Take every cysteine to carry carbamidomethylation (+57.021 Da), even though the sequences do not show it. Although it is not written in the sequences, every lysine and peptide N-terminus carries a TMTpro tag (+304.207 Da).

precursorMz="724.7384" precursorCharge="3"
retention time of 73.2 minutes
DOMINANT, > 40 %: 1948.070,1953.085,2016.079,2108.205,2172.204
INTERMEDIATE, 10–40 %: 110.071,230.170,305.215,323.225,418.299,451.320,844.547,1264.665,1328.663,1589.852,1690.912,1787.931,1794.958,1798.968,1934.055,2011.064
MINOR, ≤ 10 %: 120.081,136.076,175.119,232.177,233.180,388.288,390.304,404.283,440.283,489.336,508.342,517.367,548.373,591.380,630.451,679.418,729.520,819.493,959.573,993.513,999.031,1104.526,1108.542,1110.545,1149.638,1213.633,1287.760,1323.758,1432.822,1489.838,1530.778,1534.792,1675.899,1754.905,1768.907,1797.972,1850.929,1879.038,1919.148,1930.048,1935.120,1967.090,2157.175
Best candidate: IVLVDDRECLM[Oxidation]GK
Est. probability: 90%
PTMs: oxidation on M11 | Chemical formula: C81[13C]14H164N20[15N]4O28S2 | Precursor mass error: -0.3 ppm | Cleavages seen: 8 of 12 | From protein: Phosphoribosylformylglycinamidine synthase (Pfas, D4AB17) | Protein positions: 598-610 | Protein's organism: Rattus norvegicus | Measured neutral mass: 2171.193 Da
Peaks accounted for:
whole tag	305.215
a1	390.304
b1	418.299
y1	451.320
y2	508.342
b2	517.367
y3-CH4SO	591.380
b3	630.451
b4	729.520
b5	844.547
b6	959.573
y7-CH4SO	1149.638
y7	1213.633
y8-CH4SO	1264.665
y8	1328.663
y12-CH4SO	1690.912
y12	1754.905
precursor	2172.204

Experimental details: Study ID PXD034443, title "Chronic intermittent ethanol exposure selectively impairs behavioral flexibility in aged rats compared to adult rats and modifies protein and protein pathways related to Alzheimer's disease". Sample species: Rattus norvegicus. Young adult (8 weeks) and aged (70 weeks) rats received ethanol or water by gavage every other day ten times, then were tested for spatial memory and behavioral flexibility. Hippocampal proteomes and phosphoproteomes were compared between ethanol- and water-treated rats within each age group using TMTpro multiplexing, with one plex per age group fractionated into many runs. Conditions of this sample: material: hippocampus; time: young adult (8 weeks old at start); tmt mix: ethanol gavage and water gavage rats; fraction: 5. Proteolytic enzyme: trypsin. The measurements were made on Q Exactive HF.